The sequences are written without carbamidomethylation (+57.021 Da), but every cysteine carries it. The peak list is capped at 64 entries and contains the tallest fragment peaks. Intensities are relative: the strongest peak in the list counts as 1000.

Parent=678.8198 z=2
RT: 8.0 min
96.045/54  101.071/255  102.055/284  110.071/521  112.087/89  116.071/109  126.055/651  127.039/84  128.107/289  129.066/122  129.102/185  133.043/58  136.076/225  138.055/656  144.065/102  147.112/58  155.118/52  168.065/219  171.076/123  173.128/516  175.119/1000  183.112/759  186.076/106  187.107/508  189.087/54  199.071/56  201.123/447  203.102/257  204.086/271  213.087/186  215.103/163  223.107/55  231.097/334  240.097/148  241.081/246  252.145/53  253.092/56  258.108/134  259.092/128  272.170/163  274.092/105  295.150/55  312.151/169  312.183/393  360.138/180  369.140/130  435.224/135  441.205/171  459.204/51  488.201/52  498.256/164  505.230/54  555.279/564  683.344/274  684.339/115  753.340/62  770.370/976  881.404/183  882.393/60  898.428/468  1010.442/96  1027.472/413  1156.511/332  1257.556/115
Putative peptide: VTEEQSQGWHR, confident
Modifications: none; Chemical formula: C57H85N19O20; Mass error: +2.4 ppm; Share of listed intensity explained: 63%; Bond coverage: 9 of 10; Protein: T-cell antigen CD7 (CD7, P09564); Organism: Homo sapiens; Precursor neutral mass: 1355.625 Da; Peptide ends: one end was not made by the enzyme
Ions assigned: y1 at 175.12; y6 at 770.37; b2-H2O at 183.11; y4 at 555.28; Imm-H at 110.07; a2 at 173.13; y7 at 898.43; b2 at 201.12; y8 at 1027.47; internal TE at 231.10; y9 at 1156.51; Imm-E at 102.06; y5 at 683.34; internal TE-CO at 203.10; Imm-Q at 101.07; internal EE-H2O at 241.08; internal TE-H2O at 213.09; y7-NH3 at 881.40; internal TEE at 360.14; b3-H2O at 312.15; y3 at 498.26; internal EQ-H2O at 240.10; internal EQ at 258.11; internal EE at 259.09; y10 at 1257.56; y8-NH3 at 1010.44; Imm-R-NH3 at 112.09; y6-NH3 at 753.34; y2-NH3 at 295.15; y8-H2O++ at 505.23; internal TEEQ at 488.20; b4 at 459.20

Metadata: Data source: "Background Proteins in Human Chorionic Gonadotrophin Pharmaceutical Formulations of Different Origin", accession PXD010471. organism=Homo sapiens. The study surveys proteins other than human chorionic gonadotrophin in commercial hCG pharmaceutical formulations. Several batches of urine-derived products and one recombinant product were digested and analysed by shotgun proteomics to identify contaminating urinary proteins. Protease used: trypsin. Which instrument and fragmentation? Q Exactive and HCD.